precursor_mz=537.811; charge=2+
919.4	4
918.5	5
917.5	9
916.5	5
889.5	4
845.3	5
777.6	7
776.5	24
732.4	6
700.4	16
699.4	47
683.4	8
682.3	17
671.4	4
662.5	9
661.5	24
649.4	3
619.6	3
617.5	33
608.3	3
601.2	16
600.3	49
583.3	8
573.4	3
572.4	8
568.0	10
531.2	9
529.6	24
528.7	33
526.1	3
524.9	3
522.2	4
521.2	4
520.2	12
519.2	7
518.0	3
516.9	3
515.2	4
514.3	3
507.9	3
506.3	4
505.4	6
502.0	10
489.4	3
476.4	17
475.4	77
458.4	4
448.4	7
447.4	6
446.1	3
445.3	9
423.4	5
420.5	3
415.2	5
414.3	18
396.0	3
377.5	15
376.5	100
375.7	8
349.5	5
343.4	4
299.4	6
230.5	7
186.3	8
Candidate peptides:
* ANIDWVK[+229.1629] [99%]
PTMs: a TMT 6/10/11-plex tag on K7 | Elemental formula: C47[13C]4H80N11[15N]O13 | Share of listed intensity explained: 65% | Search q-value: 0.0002 | Protein match: Aminopeptidase N (Anpep, P97449) | Protein positions: 945-951 | Organism: Mus musculus | Observed mass: 1073.607 Da
Ions assigned: 376.5: y1 | 475.4: y2 | 661.5: y3 | 776.5: y4 | 889.5: y5 | 445.3: y5(2+) | 186.3: b2 | 299.4: b3 | 414.3: b4 | 600.3: b5 | 699.4: b6 | 458.4: y2-NH3 | 583.3: b5-NH3 | 572.4: a5 | 671.4: a6 | 528.7: p-H2O(2+) | 377.5: y1 iso1 | 415.2: b4 iso1 | 476.4: y2 iso1 | 601.2: b5 iso1 | 662.5: y3 iso1 | 700.4: b6 iso1 | 777.6: y4 iso1

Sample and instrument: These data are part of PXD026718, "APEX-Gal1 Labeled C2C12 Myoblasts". Sample origin: Mus musculus. Conditions of this sample: strain: C2C12; material: myoblast cells; treatment: APEX-galectin-1 proximity labeling; extract: streptavidin enrichment of biotinylated proteins. For digestion, trypsin was used. MS/MS on Orbitrap Fusion, fragmentation by CID. Fragment m/z values are accurate only to about 0.5.